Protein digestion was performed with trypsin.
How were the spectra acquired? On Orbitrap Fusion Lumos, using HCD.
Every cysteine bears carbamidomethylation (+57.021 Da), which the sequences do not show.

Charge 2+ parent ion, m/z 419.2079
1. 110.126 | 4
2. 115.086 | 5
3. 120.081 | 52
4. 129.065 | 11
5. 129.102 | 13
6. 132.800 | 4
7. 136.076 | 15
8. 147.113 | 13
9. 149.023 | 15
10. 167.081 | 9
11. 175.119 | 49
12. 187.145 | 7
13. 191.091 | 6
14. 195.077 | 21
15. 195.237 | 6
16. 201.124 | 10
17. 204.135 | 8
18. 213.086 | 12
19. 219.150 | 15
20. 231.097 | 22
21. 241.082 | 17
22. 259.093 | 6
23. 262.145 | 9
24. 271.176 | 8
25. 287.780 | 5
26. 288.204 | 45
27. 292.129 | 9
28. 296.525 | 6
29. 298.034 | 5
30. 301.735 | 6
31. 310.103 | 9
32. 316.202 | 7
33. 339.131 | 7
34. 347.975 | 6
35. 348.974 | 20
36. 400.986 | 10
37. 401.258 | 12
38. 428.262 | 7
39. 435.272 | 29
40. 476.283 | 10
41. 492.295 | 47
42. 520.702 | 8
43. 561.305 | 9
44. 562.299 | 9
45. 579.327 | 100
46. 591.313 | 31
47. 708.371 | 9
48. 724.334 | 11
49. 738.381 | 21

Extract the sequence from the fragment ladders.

With a charge of 2+, the precursor at m/z 419.2079 amounts to 836.401 Da as a neutral molecule.

With water plus a proton (19.018) as the starting point, the y ladder from the C-terminus reads:
y1 175.119: +156.101 = R
y2 288.204: +113.085 = L/I
y3 435.272: +147.068 = F
y4 492.295: +57.023 = G
y5 579.327: +87.032 = S
y6 708.371: +129.044 = E
Mass difference, last y ion to MH+: 129.04 = E

Matched to EESGFLR, 836.403 Da calc. Note that the steps do not separate L from I.

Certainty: confident
Marked peaks:
- 120.081: imm(F)
- 175.119: y1
- 231.097: a2
- 241.082: b2-H2O
- 259.093: b2
- 271.176: y2-NH3
- 288.204: y2
- 292.129: internal-SGF
- 435.272: y3
- 492.295: y4
- 562.299: y5-NH3
- 579.327: y5
- 708.371: y6